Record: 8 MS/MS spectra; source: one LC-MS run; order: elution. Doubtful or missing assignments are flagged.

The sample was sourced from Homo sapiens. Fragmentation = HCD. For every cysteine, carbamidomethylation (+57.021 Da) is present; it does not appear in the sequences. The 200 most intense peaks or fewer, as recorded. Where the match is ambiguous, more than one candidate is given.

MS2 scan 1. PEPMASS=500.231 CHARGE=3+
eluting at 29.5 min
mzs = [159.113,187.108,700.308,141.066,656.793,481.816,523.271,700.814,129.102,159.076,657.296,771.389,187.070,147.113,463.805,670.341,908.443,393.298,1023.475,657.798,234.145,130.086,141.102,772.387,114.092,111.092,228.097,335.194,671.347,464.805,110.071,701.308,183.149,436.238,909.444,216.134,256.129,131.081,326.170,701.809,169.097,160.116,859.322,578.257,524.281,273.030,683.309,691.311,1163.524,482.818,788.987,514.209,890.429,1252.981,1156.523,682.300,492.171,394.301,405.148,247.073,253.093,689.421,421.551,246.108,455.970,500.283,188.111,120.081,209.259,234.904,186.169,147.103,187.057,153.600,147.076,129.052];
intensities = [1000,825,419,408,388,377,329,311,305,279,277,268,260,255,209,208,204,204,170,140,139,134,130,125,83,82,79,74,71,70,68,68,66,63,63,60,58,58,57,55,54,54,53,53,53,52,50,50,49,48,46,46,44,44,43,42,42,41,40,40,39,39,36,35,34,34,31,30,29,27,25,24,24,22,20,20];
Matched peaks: 147.11 (y1), 234.15 (y2), 335.19 (y3), 436.24 (y4), 523.27 (y5), 670.34 (y6), 771.39 (y7), 908.44 (y8), 1023.48 (y9), 656.79 (y12 2+), 700.31 (y13 2+), 187.11 (b2), 129.10 (y1-H2O), 130.09 (y1-NH3), 216.13 (y2-H2O), 890.43 (y8-H2O), 691.31 (y13-H2O 2+), 169.10 (b2-H2O), 256.13 (b3-H2O), 159.11 (a2), 131.08 (internal SA-CO), 141.07 (internal SA-H2O), 159.08 (internal SA), 228.10 (internal SSA-H2O), 246.11 (internal SSA), 247.07 (internal MD), 253.09 (internal DH), 110.07 (H immonium), 120.08 (F immonium), 160.12 (a2 13C), 188.11 (b2 13C), 657.30 (y12 2+ 13C), 657.80 (y12 2+ 13C2), 671.35 (y6 13C), 700.81 (y13 2+ 13C), 772.39 (y7 13C), 909.44 (y8 13C)
Putative peptide: VSSAMDHTFSTTSK (confidence 99%)

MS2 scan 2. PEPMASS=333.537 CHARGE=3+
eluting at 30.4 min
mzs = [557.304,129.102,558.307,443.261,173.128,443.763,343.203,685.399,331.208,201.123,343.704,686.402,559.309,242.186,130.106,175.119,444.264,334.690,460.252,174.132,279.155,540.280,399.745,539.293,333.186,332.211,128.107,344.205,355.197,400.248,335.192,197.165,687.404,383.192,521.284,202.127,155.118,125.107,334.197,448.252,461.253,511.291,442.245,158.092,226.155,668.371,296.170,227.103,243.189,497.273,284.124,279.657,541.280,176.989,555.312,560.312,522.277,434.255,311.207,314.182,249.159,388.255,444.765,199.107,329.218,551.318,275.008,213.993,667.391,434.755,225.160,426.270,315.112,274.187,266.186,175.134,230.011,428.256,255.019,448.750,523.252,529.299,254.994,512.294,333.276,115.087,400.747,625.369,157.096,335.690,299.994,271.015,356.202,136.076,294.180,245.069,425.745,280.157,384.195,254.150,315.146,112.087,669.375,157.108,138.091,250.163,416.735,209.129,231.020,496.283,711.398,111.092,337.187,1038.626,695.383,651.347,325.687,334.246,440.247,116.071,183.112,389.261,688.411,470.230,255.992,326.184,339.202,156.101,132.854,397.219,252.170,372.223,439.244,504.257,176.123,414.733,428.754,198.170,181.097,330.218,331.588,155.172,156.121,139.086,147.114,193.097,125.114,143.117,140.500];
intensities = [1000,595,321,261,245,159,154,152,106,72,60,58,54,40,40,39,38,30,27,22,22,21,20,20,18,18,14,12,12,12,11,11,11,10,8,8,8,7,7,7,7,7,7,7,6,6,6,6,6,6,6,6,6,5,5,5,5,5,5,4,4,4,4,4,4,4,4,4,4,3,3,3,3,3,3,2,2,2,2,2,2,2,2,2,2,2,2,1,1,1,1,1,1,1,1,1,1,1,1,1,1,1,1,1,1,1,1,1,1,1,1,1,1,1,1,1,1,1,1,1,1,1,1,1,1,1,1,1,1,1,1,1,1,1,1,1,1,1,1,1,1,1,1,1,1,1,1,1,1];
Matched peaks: 175.12 (y1), 274.19 (y2), 331.21 (y3), 460.25 (y4), 557.30 (y5), 279.16 (y5 2+), 685.40 (y6), 343.20 (y6 2+), 399.75 (y7 2+), 443.26 (y8 2+), 201.12 (b2), 157.11 (y1-H2O), 158.09 (y1-NH3), 314.18 (y3-NH3), 442.25 (y4-H2O), 539.29 (y5-H2O), 540.28 (y5-NH3), 667.39 (y6-H2O), 668.37 (y6-NH3), 434.26 (y8-H2O 2+), 183.11 (b2-H2O), 173.13 (a2), 129.10 (internal GV-CO), 157.10 (internal GV), 199.11 (internal PE-CO), 226.16 (internal KP), 227.10 (internal PE), 242.19 (internal IK), 284.12 (internal PEG), 311.21 (internal SIK-H2O), 329.22 (internal SIK), 337.19 (internal KPE-H2O), 355.20 (internal KPE), 383.19 (internal PEGV), 426.27 (internal SIKP), 112.09 (R-NH3 immonium), 130.11 (internal GV-CO 13C), 174.13 (a2 13C), 175.13 (a2 13C2), 176.12 (y1 13C), 202.13 (b2 13C), 243.19 (internal IK 13C), 279.66 (y5 2+ 13C), 280.16 (y5 2+ 13C2), 330.22 (internal SIK 13C), 332.21 (y3 13C), 343.70 (y6 2+ 13C), 344.21 (y6 2+ 13C2), 356.20 (internal KPE 13C), 384.20 (internal PEGV 13C), 400.25 (y7 2+ 13C), 400.75 (y7 2+ 13C2), 434.76 (y8-H2O 2+ 13C), 443.76 (y8 2+ 13C), 444.26 (y8 2+ 13C2), 444.77 (y8 2+ 13C3), 461.25 (y4 13C), 541.28 (y5-NH3 13C), 558.31 (y5 13C), 559.31 (y5 13C2), 560.31 (y5 13C3), 669.38 (y6-NH3 13C), 686.40 (y6 13C), 687.40 (y6 13C2), 688.41 (y6 13C3)
Putative peptide: ISIKPEGVR (confidence 99%)

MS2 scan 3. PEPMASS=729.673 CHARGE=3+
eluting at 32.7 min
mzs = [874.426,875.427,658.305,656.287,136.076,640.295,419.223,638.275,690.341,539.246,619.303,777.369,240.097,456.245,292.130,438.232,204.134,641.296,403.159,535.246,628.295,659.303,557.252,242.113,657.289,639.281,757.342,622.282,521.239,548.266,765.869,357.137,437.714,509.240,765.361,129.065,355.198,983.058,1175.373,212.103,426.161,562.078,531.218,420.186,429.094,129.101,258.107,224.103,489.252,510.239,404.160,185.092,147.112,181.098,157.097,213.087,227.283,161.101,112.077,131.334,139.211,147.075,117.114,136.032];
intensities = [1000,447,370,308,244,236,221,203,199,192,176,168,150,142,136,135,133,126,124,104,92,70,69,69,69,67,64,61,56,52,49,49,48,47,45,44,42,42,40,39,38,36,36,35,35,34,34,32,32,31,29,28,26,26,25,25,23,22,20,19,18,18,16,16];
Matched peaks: 147.11 (y1), 204.13 (y2), 419.22 (y4), 548.27 (y5), 619.30 (y6), 690.34 (y7), 777.37 (y8), 874.43 (y9), 437.71 (y9 2+), 765.36 (y16 2+), 357.14 (b4), 557.25 (b6), 658.31 (b7), 129.10 (y1-H2O), 426.16 (b5-H2O), 539.25 (b6-H2O), 640.30 (b7-H2O), 157.10 (internal SP-CO), 185.09 (internal SP), 224.10 (internal SPG-H2O), 242.11 (internal SPG), 355.20 (internal PGSI), 456.25 (internal PGSIT), 641.30 (b7-H2O 13C), 659.30 (b7 13C), 765.87 (y16 2+ 13C), 875.43 (y9 13C)
Putative peptide: DSPGSITPPSSGTEPSAAESQGK (confidence 99%)

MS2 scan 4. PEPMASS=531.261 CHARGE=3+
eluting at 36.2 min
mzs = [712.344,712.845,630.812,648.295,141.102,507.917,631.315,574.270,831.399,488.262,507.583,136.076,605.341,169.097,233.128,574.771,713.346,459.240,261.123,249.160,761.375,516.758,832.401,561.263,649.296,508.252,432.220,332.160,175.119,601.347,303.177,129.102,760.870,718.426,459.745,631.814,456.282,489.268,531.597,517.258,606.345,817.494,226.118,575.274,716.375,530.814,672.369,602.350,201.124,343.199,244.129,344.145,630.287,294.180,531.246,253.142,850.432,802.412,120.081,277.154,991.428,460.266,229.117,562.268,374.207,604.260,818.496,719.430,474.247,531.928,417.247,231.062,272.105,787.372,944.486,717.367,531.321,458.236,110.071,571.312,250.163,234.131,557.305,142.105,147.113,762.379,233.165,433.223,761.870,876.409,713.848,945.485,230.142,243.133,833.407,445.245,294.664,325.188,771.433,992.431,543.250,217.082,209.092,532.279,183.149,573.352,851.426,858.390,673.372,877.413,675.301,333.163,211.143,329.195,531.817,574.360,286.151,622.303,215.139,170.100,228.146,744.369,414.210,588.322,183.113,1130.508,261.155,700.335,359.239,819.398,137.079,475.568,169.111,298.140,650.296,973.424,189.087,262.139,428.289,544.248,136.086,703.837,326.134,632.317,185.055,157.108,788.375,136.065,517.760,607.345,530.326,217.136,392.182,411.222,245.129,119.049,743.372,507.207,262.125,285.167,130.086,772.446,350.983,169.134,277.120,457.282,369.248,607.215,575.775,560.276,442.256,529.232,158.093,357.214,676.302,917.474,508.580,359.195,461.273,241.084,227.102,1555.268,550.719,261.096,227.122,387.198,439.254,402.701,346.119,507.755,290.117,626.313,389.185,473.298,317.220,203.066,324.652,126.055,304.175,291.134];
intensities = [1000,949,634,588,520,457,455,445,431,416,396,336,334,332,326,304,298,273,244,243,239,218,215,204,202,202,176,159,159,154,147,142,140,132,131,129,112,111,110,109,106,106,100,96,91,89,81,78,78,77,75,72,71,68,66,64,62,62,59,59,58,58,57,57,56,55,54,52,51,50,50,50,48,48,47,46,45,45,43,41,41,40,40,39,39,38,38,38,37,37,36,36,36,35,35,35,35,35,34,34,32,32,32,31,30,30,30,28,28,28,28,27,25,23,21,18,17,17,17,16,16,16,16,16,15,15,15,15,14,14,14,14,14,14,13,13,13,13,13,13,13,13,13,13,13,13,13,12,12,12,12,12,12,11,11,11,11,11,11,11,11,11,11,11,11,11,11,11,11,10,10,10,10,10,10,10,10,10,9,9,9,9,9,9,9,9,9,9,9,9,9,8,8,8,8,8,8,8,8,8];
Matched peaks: 175.12 (y1), 230.14 (y3 2+), 588.32 (y4), 294.66 (y4 2+), 717.37 (y5), 402.70 (y6 2+), 917.47 (y7), 459.24 (y7 2+), 516.76 (y8 2+), 574.27 (y9 2+), 630.81 (y10 2+), 712.34 (y11 2+), 760.87 (y12 2+), 507.58 (y12 3+), 169.10 (b2), 332.16 (b3), 445.25 (b4), 560.28 (b5), 675.30 (b6), 157.11 (y1-H2O), 158.09 (y1-NH3), 442.26 (y3-NH3), 286.15 (y4-NH3 2+), 700.34 (y5-NH3), 787.37 (y6-NH3), 507.76 (y8-H2O 2+), 1130.51 (y9-NH3), 622.30 (y10-NH3 2+), 703.84 (y11-NH3 2+), 141.10 (a2), 417.25 (a4), 532.28 (a5), 344.15 (internal IDD), 374.21 (internal PYI), 392.18 (internal YID), 414.21 (internal EQR), 507.21 (internal YIDD), 543.25 (internal EEQR), 604.26 (internal PYIDD), 136.08 (Y immonium), 137.08 (Y immonium 13C), 142.11 (a2 13C), 170.10 (b2 13C), 333.16 (b3 13C), 459.75 (y7 2+ 13C), 507.92 (y12 3+ 13C), 508.25 (y12 3+ 13C2), 517.26 (y8 2+ 13C), 517.76 (y8 2+ 13C2), 544.25 (internal EEQR 13C), 574.77 (y9 2+ 13C), 575.27 (y9 2+ 13C2), 575.78 (y9 2+ 13C3), 631.32 (y10 2+ 13C), 631.81 (y10 2+ 13C2), 632.32 (y10 2+ 13C3), 676.30 (b6 13C), 712.85 (y11 2+ 13C), 713.35 (y11 2+ 13C2), 713.85 (y11 2+ 13C3), 761.38 (y12 2+ 13C), 761.87 (y12 2+ 13C2), 788.38 (y6-NH3 13C)
Putative peptide: APYIDDLSEEQRR (confidence 98%)

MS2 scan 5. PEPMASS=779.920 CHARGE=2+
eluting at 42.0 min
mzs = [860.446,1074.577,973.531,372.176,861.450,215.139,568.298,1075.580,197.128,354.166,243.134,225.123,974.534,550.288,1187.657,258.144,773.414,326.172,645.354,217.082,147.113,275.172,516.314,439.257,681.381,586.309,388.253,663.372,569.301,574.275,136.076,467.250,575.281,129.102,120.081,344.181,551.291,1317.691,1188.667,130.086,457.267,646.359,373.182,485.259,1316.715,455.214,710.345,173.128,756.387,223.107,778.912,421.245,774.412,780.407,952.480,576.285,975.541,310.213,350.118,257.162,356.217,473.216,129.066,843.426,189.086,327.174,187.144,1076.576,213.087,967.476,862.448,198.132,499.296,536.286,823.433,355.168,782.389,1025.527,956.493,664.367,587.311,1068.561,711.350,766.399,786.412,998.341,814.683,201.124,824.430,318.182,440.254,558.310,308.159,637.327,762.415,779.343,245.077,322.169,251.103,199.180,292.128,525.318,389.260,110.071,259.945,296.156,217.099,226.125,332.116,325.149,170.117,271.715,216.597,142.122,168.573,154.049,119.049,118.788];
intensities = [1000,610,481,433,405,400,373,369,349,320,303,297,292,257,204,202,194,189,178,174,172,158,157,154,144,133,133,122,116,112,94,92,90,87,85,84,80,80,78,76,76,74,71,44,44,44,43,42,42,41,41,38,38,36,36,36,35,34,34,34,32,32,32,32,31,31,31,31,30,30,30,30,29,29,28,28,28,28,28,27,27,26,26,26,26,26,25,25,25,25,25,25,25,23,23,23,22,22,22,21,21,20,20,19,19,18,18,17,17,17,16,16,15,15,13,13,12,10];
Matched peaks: 147.11 (y1), 275.17 (y2), 388.25 (y3), 516.31 (y4), 645.35 (y5), 773.41 (y6), 860.45 (y7), 973.53 (y8), 1074.58 (y9), 1187.66 (y10), 1316.72 (y11), 243.13 (b2), 372.18 (b3), 485.26 (b4), 586.31 (b5), 129.10 (y1-H2O), 130.09 (y1-NH3), 257.16 (y2-H2O), 258.14 (y2-NH3), 756.39 (y6-NH3), 843.43 (y7-NH3), 956.49 (y8-NH3), 225.12 (b2-H2O), 354.17 (b3-H2O), 467.25 (b4-H2O), 568.30 (b5-H2O), 681.38 (b6-H2O), 215.14 (a2), 344.18 (a3), 457.27 (a4), 558.31 (a5), 173.13 (internal LS-CO), 201.12 (internal LS), 356.22 (internal LEI), 226.13 (b2-H2O 13C), 355.17 (b3-H2O 13C), 373.18 (b3 13C), 389.26 (y3 13C), 569.30 (b5-H2O 13C), 587.31 (b5 13C), 646.36 (y5 13C), 774.41 (y6 13C), 861.45 (y7 13C), 862.45 (y7 13C2), 974.53 (y8 13C), 975.54 (y8 13C2), 1075.58 (y9 13C), 1076.58 (y9 13C2), 1188.67 (y10 13C)
Putative peptide: ELEITLSQEQIQK (confidence 99%)

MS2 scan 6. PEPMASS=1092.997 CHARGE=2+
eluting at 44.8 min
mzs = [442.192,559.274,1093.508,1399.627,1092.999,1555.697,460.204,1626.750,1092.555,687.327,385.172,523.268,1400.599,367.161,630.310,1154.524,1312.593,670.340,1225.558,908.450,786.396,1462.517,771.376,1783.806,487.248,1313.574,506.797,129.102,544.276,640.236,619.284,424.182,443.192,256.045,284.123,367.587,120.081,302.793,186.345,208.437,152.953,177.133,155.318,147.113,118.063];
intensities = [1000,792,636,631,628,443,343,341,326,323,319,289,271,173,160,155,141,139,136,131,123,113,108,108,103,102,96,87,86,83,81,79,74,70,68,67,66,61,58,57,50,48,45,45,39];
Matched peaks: 147.11 (y1), 523.27 (y5), 670.34 (y6), 771.38 (y7), 908.45 (y8), 1154.52 (y10), 1225.56 (y11), 1312.59 (y12), 1399.63 (y13), 1555.70 (y15), 1626.75 (y16), 460.20 (b5), 559.27 (b6), 630.31 (b7), 687.33 (b8), 786.40 (b9), 129.10 (y1-H2O), 284.12 (b3-H2O), 385.17 (b4-H2O), 442.19 (b5-H2O), 120.08 (F immonium), 443.19 (b5-H2O 13C)
Putative peptide: [+42.0106]-TASTGVAGVSSAMDHTFSTTSK (confidence 90%)

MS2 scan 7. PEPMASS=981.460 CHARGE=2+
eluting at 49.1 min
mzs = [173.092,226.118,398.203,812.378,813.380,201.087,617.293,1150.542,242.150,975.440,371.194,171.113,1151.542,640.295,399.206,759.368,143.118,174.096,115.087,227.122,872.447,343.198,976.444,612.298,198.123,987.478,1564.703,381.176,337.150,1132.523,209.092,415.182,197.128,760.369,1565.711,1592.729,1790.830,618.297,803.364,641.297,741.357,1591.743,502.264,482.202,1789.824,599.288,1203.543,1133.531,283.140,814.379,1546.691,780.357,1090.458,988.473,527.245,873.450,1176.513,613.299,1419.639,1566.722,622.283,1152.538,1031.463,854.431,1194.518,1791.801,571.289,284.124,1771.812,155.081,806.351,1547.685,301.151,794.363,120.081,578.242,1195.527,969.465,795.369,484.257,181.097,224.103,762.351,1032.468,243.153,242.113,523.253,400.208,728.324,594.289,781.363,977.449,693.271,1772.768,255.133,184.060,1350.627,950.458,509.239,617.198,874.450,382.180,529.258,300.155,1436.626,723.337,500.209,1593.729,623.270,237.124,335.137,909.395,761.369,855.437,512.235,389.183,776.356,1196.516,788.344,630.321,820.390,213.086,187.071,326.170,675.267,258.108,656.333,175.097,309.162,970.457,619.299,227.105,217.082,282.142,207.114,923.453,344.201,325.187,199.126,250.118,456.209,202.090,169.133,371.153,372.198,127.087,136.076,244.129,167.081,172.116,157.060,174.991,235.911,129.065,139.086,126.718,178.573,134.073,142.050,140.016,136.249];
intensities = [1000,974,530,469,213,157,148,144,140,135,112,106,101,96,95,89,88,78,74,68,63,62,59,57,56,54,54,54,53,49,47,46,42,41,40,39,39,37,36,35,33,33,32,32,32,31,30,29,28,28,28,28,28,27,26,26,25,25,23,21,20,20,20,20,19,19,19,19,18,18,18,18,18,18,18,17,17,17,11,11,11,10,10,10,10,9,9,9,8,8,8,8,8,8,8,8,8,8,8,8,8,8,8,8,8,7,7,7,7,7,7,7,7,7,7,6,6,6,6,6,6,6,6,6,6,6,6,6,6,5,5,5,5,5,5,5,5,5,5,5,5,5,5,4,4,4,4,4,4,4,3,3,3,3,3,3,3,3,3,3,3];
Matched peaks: 173.09 (y2), 301.15 (y3), 398.20 (y4), 527.25 (y5), 812.38 (y8), 975.44 (y9), 1090.46 (y10), 1203.54 (y11), 1350.63 (y12), 1791.80 (y17), 171.11 (b2), 242.15 (b3), 371.19 (b4), 612.30 (b7), 759.37 (b8), 872.45 (b9), 987.48 (b10), 1150.54 (b11), 1564.70 (b15), 1789.82 (b17), 155.08 (y2-H2O), 283.14 (y3-H2O), 284.12 (y3-NH3), 381.18 (y4-NH3), 509.24 (y5-H2O), 794.36 (y8-H2O), 1419.64 (y13-H2O), 594.29 (b7-H2O), 741.36 (b8-H2O), 969.47 (b10-H2O), 1132.52 (b11-H2O), 1771.81 (b17-H2O), 143.12 (a2), 343.20 (a4), 198.12 (internal PQ-CO), 201.09 (internal AE), 224.10 (internal PGS-H2O), 226.12 (internal PQ), 242.11 (internal PGS), 371.15 (internal EPGS), 389.18 (internal PGSF), 415.18 (internal PSTE), 456.21 (internal TEPQ), 502.26 (internal PGSFL), 512.24 (internal PSTEP), 617.29 (internal PGSFLD), 640.30 (internal PSTEPQ), 120.08 (F immonium), 136.08 (Y immonium), 172.12 (b2 13C), 174.10 (y2 13C), 175.10 (y2 13C2), 199.13 (internal PQ-CO 13C), 202.09 (internal AE 13C), 227.12 (internal PQ 13C), 243.15 (b3 13C), 344.20 (a4 13C), 372.20 (b4 13C), 382.18 (y4-NH3 13C), 399.21 (y4 13C), 400.21 (y4 13C2), 613.30 (b7 13C), 618.30 (internal PGSFLD 13C), 619.30 (internal PGSFLD 13C2), 641.30 (internal PSTEPQ 13C), 760.37 (b8 13C), 761.37 (b8 13C2), 795.37 (y8-H2O 13C), 813.38 (y8 13C), 814.38 (y8 13C2), 873.45 (b9 13C), 874.45 (b9 13C2), 976.44 (y9 13C), 977.45 (y9 13C2), 988.47 (b10 13C), 1133.53 (b11-H2O 13C), 1151.54 (b11 13C), 1152.54 (b11 13C2), 1565.71 (b15 13C), 1566.72 (b15 13C2), 1790.83 (b17 13C)
Putative peptide: GLAEPGSFLDYPSTEPQPG (confidence 99%)

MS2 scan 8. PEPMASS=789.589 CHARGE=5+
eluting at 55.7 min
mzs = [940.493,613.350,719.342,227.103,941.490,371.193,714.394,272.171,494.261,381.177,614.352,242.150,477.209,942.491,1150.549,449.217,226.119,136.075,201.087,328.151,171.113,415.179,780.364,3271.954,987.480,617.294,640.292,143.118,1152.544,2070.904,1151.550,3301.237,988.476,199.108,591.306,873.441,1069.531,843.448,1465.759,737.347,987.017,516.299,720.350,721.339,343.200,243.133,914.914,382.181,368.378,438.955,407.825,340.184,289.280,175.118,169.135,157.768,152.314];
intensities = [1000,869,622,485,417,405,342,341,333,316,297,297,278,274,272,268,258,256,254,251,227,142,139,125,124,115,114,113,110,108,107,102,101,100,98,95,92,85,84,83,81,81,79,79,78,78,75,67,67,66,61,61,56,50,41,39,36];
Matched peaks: 175.12 (y1), 272.17 (y2), 516.30 (y4), 613.35 (y5), 714.39 (y6), 843.45 (y7), 940.49 (y8), 1069.53 (y9), 242.15 (internal GAL), 328.15 (internal TEP), 340.18 (internal PEL), 371.19 (internal GALE), 381.18 (internal PGPE), 415.18 (internal PSTE), 494.26 (internal PGPEL), 617.29 (internal PGSFLD), 640.29 (internal PSTEPQ), 136.08 (Y immonium), 382.18 (internal PGPE 13C), 614.35 (y5 13C), 941.49 (y8 13C), 942.49 (y8 13C2)
Putative peptide: [+42.0106]-LAEPGSFLDYPSTEPQPGPELPPGDGALEPETPMLPR (confidence 60%)